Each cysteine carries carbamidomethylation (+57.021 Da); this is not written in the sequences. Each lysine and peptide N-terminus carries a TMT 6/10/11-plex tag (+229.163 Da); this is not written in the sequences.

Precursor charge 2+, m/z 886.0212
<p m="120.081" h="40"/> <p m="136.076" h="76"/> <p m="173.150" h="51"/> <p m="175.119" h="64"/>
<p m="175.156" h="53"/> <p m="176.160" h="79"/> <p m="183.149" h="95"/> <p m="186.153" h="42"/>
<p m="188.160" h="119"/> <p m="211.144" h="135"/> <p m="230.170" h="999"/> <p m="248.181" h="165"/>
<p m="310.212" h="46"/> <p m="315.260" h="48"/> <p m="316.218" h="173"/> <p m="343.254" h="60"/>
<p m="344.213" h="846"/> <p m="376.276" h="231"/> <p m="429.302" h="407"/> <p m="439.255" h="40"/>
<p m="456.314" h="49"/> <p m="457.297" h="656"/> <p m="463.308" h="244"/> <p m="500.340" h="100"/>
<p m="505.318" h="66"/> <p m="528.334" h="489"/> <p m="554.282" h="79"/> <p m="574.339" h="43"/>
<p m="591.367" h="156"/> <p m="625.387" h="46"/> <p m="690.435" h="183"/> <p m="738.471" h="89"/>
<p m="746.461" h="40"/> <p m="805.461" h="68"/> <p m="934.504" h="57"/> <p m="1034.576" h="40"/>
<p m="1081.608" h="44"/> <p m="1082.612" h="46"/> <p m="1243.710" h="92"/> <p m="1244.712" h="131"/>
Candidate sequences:
1) NLAPLVEDVQSK, 99%
Mods: only the fixed ones
Molecular formula: C73[13C]8H137N17[15N]2O24
Precursor mass error: -0.8 ppm
Explained intensity: 85%
Cleavages seen: 11 of 11
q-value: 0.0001
From protein: Apolipoprotein A-IV (Apoa4, P06728)
Species: Mus musculus
Measured neutral mass: 1770.028 Da
Residues whose order the peaks leave open: none
Fragment assignments:
- 230.170: tag ion
- 344.213: b1
- 457.297: b2
- 528.334: b3
- 429.302: a2
- 463.308: y2
- 376.276: y1
- 690.435: y4
- 316.218: a1
- 591.367: y3
- 211.144: PL internal
- 1244.712: y9 isotope
- 500.340: a3
- 183.149: PL-CO internal
- 1243.710: y9
- 738.471: b5
- 554.282: PLVED internal
- 805.461: y5
- 934.504: y6
- 310.212: PLV internal
- 1082.612: b8 isotope
- 625.387: b4
- 1081.608: b8
- 574.339: y3-NH3
- 439.255: PLVE internal

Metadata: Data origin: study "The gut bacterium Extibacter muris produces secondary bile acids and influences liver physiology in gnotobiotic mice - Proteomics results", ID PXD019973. This sample is of Mus musculus origin. Experimental condition: material: liver. Enzyme: trypsin. The spectra were recorded on Q Exactive HF.